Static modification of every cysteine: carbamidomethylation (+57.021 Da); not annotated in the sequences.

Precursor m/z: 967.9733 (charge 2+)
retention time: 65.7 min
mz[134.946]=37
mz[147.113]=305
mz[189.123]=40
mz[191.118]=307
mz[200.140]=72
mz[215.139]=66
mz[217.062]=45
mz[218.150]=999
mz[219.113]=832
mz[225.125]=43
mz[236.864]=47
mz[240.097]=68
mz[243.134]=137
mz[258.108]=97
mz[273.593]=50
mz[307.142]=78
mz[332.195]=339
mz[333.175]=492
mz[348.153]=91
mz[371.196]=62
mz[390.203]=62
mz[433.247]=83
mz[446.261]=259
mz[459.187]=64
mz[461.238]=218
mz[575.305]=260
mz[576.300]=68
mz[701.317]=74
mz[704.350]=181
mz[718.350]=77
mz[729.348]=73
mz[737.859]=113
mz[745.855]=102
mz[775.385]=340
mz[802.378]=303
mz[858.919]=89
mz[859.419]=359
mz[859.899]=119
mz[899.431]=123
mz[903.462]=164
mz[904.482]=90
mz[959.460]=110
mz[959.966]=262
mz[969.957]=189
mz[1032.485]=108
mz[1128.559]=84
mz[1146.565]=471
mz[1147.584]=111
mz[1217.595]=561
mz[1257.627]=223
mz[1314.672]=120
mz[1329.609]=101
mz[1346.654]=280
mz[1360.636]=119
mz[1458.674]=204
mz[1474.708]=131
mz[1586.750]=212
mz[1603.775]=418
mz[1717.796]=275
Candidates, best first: {"AFIEQEANEKAEEIDAK": 0.99}
Elemental formula: C83H131N21O32
Monoisotopic mass: 1933.9269 Da
Observed mass: 1933.932 Da
Peak annotations: 147.113 y1, 218.150 y2, 333.175 y3, 446.261 y4, 575.305 y5, 704.350 y6, 775.385 y7, 1146.565 y10, 1217.595 y11, 1346.654 y12, 1474.708 y13, 737.859 y13++, 802.378 y14++, 858.919 y15++, 219.113 b2, 332.195 b3, 461.238 b4, 718.350 b6, 1360.636 b12, 1717.796 b15, 200.140 y2-H2O, 1128.559 y10-H2O, 1329.609 y12-NH3, 729.348 y13-NH3++, 701.317 b6-NH3, 191.118 a2, 433.247 a4, 959.460 parent-NH3++, 215.139 internal IE-CO, 225.125 internal IE-H2O, 240.097 internal EQ-H2O, 243.134 internal IE, 258.108 internal EQ, 390.203 internal FIE

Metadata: Material from Homo sapiens was analysed. Sample details: material: peripheral blood mononuclear cell nuclear extract; treatment: none (nuclear proteome); extract: nuclear extract, FASP digest; method: label-free, SAX fractionation; fraction: SAX pH 4. Precursors were fragmented using HCD.